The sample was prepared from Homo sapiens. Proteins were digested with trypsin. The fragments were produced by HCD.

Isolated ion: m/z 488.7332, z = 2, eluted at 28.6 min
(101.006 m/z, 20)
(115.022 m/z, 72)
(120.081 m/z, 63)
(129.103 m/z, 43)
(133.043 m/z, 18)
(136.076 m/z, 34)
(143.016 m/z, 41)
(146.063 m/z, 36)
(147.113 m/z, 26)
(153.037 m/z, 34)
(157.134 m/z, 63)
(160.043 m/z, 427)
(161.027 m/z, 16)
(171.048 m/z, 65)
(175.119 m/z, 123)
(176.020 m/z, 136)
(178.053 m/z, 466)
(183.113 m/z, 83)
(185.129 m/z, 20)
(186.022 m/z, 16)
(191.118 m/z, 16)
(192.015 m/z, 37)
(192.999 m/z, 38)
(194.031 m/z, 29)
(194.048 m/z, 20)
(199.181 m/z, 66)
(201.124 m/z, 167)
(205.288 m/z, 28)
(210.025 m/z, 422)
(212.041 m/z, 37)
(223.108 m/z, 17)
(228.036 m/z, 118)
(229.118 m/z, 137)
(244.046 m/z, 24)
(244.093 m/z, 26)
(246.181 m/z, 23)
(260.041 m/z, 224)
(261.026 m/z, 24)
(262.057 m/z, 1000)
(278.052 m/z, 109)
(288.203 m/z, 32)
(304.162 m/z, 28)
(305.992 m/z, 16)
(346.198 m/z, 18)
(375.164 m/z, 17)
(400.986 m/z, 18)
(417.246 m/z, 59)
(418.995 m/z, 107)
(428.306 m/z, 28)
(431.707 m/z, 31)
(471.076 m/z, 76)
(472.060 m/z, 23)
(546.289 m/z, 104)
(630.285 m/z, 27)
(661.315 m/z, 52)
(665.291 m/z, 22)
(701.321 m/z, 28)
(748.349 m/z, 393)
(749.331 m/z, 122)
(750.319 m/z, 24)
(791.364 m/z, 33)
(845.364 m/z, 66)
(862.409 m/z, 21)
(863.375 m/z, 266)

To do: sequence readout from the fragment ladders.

Charge 2+ and m/z 488.7332 put the neutral mass of the precursor at 975.452 Da.

y ladder (C-terminus first), start = water + proton (19.018):
y1 175.119: +156.101 = R
y2 304.162: +129.043 = E
y3 417.246: +113.084 = L/I
y4 546.289: +129.043 = E
y5 661.315: +115.026 = D
y6 748.349: +87.034 = S
y7 863.375: +115.026 = D
Beyond the last y ion, up to the whole peptide (MH+): 113.08 = L/I

The match is LDSDELER (calculated mass 975.451 Da). Caveat: nothing in these steps tells L from I.

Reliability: near certain, 99%
Peak identities: y1 = 175.12; a2 = 201.12; b2 = 229.12; y2 = 304.16; y3 = 417.25; y4 = 546.29; y5 = 661.32; y6 = 748.35; y7-H2O = 845.36; y7 = 863.38